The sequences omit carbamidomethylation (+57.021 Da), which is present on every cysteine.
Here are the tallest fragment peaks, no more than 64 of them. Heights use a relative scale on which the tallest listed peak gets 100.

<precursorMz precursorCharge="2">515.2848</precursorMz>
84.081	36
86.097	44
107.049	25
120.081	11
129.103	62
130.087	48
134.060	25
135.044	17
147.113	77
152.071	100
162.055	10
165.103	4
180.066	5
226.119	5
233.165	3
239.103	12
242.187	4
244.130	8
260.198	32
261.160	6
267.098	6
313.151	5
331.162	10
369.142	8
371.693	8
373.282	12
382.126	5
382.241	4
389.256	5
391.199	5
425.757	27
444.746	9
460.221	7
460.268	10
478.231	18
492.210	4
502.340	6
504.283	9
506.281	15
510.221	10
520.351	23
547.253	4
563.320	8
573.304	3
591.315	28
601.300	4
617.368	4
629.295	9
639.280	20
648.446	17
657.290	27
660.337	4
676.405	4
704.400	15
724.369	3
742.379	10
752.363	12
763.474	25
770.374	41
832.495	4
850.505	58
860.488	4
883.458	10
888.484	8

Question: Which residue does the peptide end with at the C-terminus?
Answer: It is lysine (K).

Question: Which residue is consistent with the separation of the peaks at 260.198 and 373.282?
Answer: The distance between the peaks is 113.084, which fits the residue mass of leucine or isoleucine (L/I), 113.084.

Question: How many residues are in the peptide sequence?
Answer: 9 residues long.

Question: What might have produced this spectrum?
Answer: KN[Deamidated]GQNNILK
Match confidence: 95%

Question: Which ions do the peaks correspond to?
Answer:
- y1, 147.113
- y2, 260.198
- y3, 373.282
- b2, 244.130
- b6, 657.290
- b7, 770.374
- b8, 883.458
- y1-H2O, 129.103
- y1-NH3, 130.087
- y2-H2O, 242.187
- b2-H2O, 226.119
- b6-H2O, 639.280
- b7-H2O, 752.363
- a6, 629.295
- a7, 742.379
- precursor-H2O++, 506.281
- imm(K-NH3), 84.081
- imm(L/I), 86.097

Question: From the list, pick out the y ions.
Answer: y1, y2 and y3.

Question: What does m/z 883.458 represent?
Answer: m/z: 883.458 | Ion: b8 | Description: the first 8 residues (KNGQNNIL), charge 1+

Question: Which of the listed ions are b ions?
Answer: b2, b6, b7 and b8.